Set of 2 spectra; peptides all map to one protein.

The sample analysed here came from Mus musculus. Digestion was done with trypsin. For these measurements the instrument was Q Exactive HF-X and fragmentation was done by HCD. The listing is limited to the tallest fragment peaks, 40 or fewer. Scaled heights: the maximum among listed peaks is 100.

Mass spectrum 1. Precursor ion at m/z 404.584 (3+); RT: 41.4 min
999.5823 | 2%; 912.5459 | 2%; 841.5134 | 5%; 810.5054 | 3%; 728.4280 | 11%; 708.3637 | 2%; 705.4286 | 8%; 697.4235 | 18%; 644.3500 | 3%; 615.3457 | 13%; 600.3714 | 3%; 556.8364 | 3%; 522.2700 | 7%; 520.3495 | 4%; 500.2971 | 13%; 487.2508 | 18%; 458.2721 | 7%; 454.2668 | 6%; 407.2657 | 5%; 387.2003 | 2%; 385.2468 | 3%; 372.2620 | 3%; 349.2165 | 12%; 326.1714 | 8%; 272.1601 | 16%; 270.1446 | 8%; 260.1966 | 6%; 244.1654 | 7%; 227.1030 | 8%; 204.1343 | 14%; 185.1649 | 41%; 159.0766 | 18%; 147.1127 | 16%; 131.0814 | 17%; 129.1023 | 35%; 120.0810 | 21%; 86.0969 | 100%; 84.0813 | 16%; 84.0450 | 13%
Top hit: VISALLKGPEGK
Certainty: secure
Lower-ranked matches: none
Peak labels: 84.0450 = immonium E-H2O, 84.0813 = immonium K-NH3, 86.0969 = immonium L/I, 129.1023 = y1-H2O, 131.0814 = int(SA-CO), 147.1127 = y1, 159.0766 = int(SA), 185.1649 = a2, 204.1343 = y2, 227.1030 = int(PE), 272.1601 = int(ISA), 385.2468 = int(ISAL), 487.2508 = y5, 500.2971 = y10²⁺, 556.8364 = y11²⁺, 615.3457 = y6, 728.4280 = y7, 841.5134 = y8, 912.5459 = y9, 999.5823 = y10

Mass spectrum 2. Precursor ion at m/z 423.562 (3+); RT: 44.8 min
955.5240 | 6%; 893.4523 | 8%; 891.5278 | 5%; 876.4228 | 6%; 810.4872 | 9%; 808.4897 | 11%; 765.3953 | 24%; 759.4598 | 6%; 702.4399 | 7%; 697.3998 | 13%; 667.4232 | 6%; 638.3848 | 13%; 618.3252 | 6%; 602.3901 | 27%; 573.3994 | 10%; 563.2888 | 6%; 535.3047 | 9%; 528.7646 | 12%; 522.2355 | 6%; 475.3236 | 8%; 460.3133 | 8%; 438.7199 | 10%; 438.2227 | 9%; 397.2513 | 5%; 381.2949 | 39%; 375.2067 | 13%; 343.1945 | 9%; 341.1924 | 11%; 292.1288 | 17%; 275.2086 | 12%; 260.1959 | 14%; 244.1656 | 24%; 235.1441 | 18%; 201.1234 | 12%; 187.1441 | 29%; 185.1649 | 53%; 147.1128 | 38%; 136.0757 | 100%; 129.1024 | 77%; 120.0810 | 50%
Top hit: LVYQFKDMPK
Certainty: secure
Lower-ranked matches: none
Peak labels: 120.0810 = immonium F, 129.1024 = y1-H2O, 136.0757 = immonium Y, 147.1128 = y1, 185.1649 = a2, 244.1656 = y2, 292.1288 = int(YQ), 375.2067 = y3, 438.2227 = y7-H2O²⁺, 438.7199 = y7-NH3²⁺, 522.2355 = int(FKDM), 528.7646 = y8²⁺, 618.3252 = y5, 765.3953 = y6, 876.4228 = y7-NH3, 893.4523 = y7

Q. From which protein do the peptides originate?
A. ETS-related transcription factor Elf-2 (Elf2, Q9JHC9).

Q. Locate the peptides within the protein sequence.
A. LVYQFKDMPK (285-294), VISALLKGPEGK (527-538).

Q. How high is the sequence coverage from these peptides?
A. In residues: 22 of 593, or 4%.